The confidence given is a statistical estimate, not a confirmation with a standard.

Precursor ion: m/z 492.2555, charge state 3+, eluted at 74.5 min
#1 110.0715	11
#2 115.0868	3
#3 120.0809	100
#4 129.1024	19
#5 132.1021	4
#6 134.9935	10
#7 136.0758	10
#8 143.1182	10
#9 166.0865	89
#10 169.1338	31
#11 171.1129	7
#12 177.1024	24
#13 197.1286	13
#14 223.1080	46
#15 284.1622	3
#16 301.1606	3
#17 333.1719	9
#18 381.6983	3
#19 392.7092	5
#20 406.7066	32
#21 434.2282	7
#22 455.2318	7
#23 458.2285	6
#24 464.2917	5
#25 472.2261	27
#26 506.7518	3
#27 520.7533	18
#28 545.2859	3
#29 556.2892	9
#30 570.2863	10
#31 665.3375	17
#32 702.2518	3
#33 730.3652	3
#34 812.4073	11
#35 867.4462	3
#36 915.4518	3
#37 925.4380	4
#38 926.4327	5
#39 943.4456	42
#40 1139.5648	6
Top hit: KLNDGHFMPVLGF
Conf.: 0.99
Competing matches: none in contention
Formula: C69H103N17O17S
Calculated mass: 1473.7439 Da
Explained intensity: 78%
Bond coverage: 7 of 12
Precursor neutral mass: 1473.745 Da
Residues the ladder does not order: K1-H6
Peaks accounted for:
#1 110.0715	11 (Imm-H)
#2 115.0868	3 (?)
#3 120.0809	100 (Imm-F)
#4 129.1024	19 (?)
#5 132.1021	4 (?)
#6 134.9935	10 (?)
#7 136.0758	10 (?)
#8 143.1182	10 (LG-CO internal)
#9 166.0865	89 (y1)
#10 169.1338	31 (PV-CO internal)
#11 171.1129	7 (LG internal)
#12 177.1024	24 (?)
#13 197.1286	13 (PV internal)
#14 223.1080	46 (y2)
#15 284.1622	3 (?)
#16 301.1606	3 (?)
#17 333.1719	9 (b6^2)
#18 381.6983	3 (?)
#19 392.7092	5 (?)
#20 406.7066	32 (b7^2)
#21 434.2282	7 (?)
#22 455.2318	7 (?)
#23 458.2285	6 (?)
#24 464.2917	5 (?)
#25 472.2261	27 (b8^2)
#26 506.7518	3 (?)
#27 520.7533	18 (b9^2)
#28 545.2859	3 (?)
#29 556.2892	9 (?)
#30 570.2863	10 (b10^2)
#31 665.3375	17 (b6)
#32 702.2518	3 (?)
#33 730.3652	3 (?)
#34 812.4073	11 (b7)
#35 867.4462	3 (?)
#36 915.4518	3 (a8)
#37 925.4380	4 (b8-H2O)
#38 926.4327	5 (?)
#39 943.4456	42 (b8)
#40 1139.5648	6 (b10)

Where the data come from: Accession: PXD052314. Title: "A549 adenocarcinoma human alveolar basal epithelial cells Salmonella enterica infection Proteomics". Species listed for the study: Escherichia coli and Homo sapiens. Experimental condition: strain: A549; material: cells. Digestion: none; peptides measured without protease treatment. The fragmentation method was HCD, and the measurements were made on Orbitrap Exploris 480.